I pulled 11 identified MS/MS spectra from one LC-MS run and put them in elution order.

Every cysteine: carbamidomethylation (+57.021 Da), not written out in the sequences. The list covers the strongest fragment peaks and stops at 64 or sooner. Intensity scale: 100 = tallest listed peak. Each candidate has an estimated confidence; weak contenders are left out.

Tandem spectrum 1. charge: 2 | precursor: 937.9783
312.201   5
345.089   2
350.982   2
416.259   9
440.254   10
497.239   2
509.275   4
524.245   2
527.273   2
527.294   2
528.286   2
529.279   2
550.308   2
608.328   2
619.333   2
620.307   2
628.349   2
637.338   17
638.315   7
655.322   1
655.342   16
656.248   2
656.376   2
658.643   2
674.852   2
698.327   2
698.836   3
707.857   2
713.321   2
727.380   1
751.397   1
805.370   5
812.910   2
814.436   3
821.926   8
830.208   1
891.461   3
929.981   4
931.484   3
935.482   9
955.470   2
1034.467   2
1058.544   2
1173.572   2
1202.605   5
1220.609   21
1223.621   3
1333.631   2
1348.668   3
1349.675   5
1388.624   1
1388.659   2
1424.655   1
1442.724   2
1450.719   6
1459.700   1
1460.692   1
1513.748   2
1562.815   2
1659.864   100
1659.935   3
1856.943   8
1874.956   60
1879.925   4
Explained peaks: y4 = 416.259, y7 +YTA = 751.397, y9 +PS = 935.482, y12 +PST = 1220.609, y13 +Q = 1348.668, y13++ = 674.852, y15 +LT = 1562.815, y16 +P = 1659.864, b5 = 527.273, b6 +Q = 655.342, b13 = 1388.659, b14 +A = 1459.700, y12-H2O = 1202.605, y16-NH3++ = 821.926, b5-H2O = 509.275, b6-H2O = 637.338, b6-NH3 = 638.315, precursor = 1874.956, b14 iso1 = 1460.692
Best candidate: SQPLTQPSTPSYTAPATK (0.90)
Explained intensity: 69%

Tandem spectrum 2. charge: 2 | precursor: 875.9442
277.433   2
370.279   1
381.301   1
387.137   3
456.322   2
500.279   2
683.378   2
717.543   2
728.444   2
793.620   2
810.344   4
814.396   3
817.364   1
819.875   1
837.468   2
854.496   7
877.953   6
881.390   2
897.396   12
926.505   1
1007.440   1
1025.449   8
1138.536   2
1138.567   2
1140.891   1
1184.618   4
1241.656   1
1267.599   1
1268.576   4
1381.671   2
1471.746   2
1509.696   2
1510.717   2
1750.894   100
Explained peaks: y8 = 897.396, y9 +Q = 1025.449, y10 +I = 1138.536, y11 +E = 1267.599, y13 +EL = 1509.696, b7 = 854.496, b10 +SQD = 1184.618, b11 +G = 1241.656, y9-H2O = 1007.440, b7-NH3 = 837.468, b13-H2O = 1471.746, precursor = 1750.894
Best candidate: LKELEIQSQDGTFDK (0.99)
Explained intensity: 74%

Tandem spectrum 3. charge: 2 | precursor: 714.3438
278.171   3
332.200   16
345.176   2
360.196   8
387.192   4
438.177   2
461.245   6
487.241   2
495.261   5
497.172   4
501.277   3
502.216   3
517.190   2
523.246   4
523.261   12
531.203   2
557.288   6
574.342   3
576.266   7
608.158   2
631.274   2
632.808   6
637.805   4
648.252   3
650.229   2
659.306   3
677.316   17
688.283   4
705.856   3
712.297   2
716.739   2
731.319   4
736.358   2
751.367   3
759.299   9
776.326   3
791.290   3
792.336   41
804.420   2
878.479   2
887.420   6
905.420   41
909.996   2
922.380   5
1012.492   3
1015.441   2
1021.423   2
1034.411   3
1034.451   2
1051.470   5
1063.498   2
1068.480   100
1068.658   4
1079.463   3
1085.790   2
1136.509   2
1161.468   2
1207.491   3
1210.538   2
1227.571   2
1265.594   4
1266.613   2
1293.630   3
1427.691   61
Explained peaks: y3 +NAR = 360.196, y4 +T = 461.245, y6 +ES = 677.316, y8 +VE = 905.420, y11 +GSS = 1136.509, b5 = 523.246, b7 +VE = 751.367, b10 +EST = 1068.480, y6-H2O = 659.306, y8-H2O = 887.420, b10-NH3 = 1051.470
Best candidate: KYGSSVEESTNAR (0.90)
Explained intensity: 41%

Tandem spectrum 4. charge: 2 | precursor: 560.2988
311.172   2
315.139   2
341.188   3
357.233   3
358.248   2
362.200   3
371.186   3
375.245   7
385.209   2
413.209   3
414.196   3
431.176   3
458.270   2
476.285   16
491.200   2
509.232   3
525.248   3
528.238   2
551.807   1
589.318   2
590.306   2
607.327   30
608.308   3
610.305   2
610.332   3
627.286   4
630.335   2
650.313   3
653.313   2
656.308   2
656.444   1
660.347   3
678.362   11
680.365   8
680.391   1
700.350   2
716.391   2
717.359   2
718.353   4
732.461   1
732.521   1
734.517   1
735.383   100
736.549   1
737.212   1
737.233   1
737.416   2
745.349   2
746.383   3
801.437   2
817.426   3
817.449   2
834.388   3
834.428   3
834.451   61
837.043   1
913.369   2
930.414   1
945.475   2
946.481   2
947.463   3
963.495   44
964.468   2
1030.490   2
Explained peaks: y4 = 476.285, y5 +M = 607.327, y6 +A = 678.362, y7 +G = 735.383, y8 +V = 834.451, y9 +E = 963.495, b4 = 385.209, b8 = 745.349, b10 +SL = 945.475, y4-H2O = 458.270, y5-H2O = 589.318, y6-H2O = 660.347, y7-NH3 = 718.353, y8-NH3 = 817.426, a8 = 717.359
Best candidate: GVEVGAMTSLR (0.99)
Explained intensity: 71%

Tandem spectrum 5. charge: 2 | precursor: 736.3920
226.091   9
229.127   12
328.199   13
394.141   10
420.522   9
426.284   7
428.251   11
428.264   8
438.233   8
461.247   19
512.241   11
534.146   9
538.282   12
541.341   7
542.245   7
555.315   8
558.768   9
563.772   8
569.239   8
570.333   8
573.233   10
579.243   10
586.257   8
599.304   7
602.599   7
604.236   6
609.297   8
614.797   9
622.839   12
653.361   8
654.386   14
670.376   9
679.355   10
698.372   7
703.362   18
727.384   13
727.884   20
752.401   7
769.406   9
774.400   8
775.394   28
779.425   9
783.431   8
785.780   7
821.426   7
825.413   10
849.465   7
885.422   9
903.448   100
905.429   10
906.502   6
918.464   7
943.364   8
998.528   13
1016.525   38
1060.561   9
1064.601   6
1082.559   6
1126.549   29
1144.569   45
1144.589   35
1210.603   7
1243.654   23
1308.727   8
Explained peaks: y6 = 703.362, y7 +A = 774.400, y8 +E = 903.448, y9 +L = 1016.525, y10 +Q = 1144.589, y11 +V = 1243.654, b6 = 698.372, b7 +A = 769.406, b4-H2O = 438.233, a6 = 670.376, precursor-H2O++ = 727.384, precursor-H2O++ iso1 = 727.884
Best candidate: VEVQLEAIEAENK (0.99)
Explained intensity: 35%

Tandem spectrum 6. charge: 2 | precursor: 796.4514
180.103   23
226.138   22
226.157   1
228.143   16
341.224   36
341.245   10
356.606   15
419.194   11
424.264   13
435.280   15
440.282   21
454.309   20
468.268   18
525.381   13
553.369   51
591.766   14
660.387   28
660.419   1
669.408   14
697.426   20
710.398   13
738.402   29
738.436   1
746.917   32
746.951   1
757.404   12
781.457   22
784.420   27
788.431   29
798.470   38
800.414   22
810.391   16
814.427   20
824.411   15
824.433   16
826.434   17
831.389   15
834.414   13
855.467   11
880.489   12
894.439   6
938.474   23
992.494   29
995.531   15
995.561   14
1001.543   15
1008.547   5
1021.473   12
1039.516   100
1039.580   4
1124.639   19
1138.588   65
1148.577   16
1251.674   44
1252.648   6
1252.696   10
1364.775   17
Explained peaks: y4 = 468.268, y7 +DQI = 824.433, y8 +N = 938.474, y9 +T = 1039.516, y10 +V = 1138.588, y11 +I = 1251.674, y12 +L = 1364.775, y13++ +Q = 746.917, b3 +VQL = 341.224, b4 +I = 454.309, b5 +V = 553.369, b10 = 1124.639, y13-NH3++ = 738.402, a5 = 525.381
Best candidate: VQLIVTNDQILAHQ (0.99)
Explained intensity: 43%

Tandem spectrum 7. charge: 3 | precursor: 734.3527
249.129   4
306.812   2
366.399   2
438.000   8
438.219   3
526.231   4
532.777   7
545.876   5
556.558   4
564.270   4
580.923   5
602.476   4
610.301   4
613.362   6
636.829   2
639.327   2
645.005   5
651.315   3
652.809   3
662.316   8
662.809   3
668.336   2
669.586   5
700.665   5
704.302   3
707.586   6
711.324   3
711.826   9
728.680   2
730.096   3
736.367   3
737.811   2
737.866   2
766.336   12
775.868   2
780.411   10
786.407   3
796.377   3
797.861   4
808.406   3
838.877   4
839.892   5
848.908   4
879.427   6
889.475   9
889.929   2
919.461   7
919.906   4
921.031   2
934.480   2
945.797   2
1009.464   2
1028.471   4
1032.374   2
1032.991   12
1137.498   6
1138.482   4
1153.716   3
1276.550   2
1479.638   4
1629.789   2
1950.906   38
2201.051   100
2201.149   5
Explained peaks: y6 = 564.270, y7 +S = 651.315, y8 +D = 766.336, y9 +L = 879.427, y11 +EE = 1137.498, y13++ +HF = 711.324, y15++ +LG = 796.377, y18 +LMD = 1950.906, b5 = 610.301, b7 +LG = 780.411, b9++ +HF = 532.777, b13++ = 775.868, b11-H2O++ = 652.809, b15-H2O++ = 838.877, precursor-NH3+++ = 728.680, precursor = 2201.051
Best candidate: HLLMDLGHFEELDSGAMSAK (0.90)
Explained intensity: 51%

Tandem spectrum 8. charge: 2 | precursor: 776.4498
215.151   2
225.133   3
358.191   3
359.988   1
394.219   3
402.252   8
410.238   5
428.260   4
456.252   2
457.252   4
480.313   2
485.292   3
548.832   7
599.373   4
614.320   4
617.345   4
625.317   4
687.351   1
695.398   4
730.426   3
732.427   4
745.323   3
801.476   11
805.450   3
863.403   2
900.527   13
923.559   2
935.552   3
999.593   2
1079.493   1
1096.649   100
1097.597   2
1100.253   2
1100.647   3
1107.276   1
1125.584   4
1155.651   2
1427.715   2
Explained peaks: y3 +LNR = 402.252, y5 +SQ = 617.345, y6 +L = 730.426, y7 +A = 801.476, y8 +V = 900.527, y9 +V = 999.593, y10 +P = 1096.649, y10++ = 548.832, b4 = 456.252, b9 = 935.552, b8-NH3 = 805.450
Best candidate: ELNVPVVALSQLNR (0.90)
Explained intensity: 67%

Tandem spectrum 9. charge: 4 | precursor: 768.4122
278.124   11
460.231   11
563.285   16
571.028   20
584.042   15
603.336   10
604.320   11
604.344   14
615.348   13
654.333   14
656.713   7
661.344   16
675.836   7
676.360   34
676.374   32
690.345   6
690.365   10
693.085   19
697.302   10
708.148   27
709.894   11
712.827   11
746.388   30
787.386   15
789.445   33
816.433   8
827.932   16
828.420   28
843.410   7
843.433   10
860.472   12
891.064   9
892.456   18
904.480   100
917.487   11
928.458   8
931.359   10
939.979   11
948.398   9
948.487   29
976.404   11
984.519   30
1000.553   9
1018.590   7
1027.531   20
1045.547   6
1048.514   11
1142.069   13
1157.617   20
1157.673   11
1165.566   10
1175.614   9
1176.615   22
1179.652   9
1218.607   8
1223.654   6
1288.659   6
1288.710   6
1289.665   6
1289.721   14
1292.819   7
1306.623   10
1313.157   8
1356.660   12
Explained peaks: y5 = 603.336, y6 +S = 690.365, y8 +NI = 917.487, y13++ = 746.388, y14++ +Y = 827.932, y16++ +LQ = 948.487, y18++ +SA = 1027.531, b6 = 676.360, b7 +I = 789.445, b8 +D = 904.480, b11 +ISA = 1175.614, b12 +L = 1288.710, b24++ = 1356.660, y11-H2O = 1288.659, y16-NH3++ = 939.979, b9-NH3 = 1000.553, b11-H2O = 1157.617, y11-H2O iso1 = 1289.665
Best candidate: KGYDLVIDISALQYGKPEYNISEDVIK (0.90)
Explained intensity: 39%

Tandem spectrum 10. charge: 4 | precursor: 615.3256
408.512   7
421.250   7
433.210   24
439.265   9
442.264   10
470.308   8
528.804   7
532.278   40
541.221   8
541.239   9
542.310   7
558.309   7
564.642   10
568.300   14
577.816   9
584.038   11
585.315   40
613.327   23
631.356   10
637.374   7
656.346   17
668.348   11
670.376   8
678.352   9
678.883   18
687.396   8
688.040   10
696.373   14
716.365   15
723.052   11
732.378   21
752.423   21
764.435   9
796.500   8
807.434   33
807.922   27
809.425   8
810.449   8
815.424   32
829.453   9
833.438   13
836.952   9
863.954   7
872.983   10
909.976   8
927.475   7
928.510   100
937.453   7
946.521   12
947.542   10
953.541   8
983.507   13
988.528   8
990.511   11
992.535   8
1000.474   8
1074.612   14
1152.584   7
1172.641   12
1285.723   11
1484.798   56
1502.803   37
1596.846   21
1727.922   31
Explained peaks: y3 +EER = 433.210, y4 +V = 532.278, y6 +TV = 732.378, y7 +T = 833.438, y8 +L = 946.521, y9 +K = 1074.612, y12++ +ALD = 687.396, y13 +E = 1502.803, y15++ +LE = 872.983, b15++ = 863.954, y5-H2O = 613.327, y7-H2O = 815.424, y8-H2O = 928.510, y9-H2O++ = 528.804, y11-NH3 = 1285.723, y12-NH3++ = 678.883, y13-H2O = 1484.798, y14-H2O++ = 807.434, y14-NH3++ = 807.922, y15-NH3 = 1727.922, b5-H2O = 568.300, b7-H2O = 809.425
Best candidate: ELTLEQLEEALDKLTTVVEER (0.90)
Explained intensity: 55%

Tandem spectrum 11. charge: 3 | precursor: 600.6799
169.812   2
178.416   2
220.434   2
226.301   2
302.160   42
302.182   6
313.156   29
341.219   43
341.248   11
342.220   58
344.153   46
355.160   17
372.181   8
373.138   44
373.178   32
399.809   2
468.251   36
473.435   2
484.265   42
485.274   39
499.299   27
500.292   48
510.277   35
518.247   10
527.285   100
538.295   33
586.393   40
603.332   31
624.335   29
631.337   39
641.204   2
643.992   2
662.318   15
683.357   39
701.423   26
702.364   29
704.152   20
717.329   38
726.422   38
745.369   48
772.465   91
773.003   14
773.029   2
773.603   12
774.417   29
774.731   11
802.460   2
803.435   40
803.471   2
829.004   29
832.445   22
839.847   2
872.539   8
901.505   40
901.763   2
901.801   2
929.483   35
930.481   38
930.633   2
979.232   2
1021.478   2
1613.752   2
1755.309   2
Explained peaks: y5 = 586.393, y6 +D = 701.423, y7 +A = 772.465, b4 = 484.265, b5 +F = 631.337, b6 +A = 702.364, b9 +AGV = 929.483, a5 = 603.332, a9 = 901.505, int NIL = 341.219, int PCLF = 518.247, b9 iso1 = 930.481
Best candidate: LPCLFAAGVVADNILVK (0.90)
Explained intensity: 31%

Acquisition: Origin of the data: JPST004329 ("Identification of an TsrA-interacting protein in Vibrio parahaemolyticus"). The proteins underwent trypsin digestion.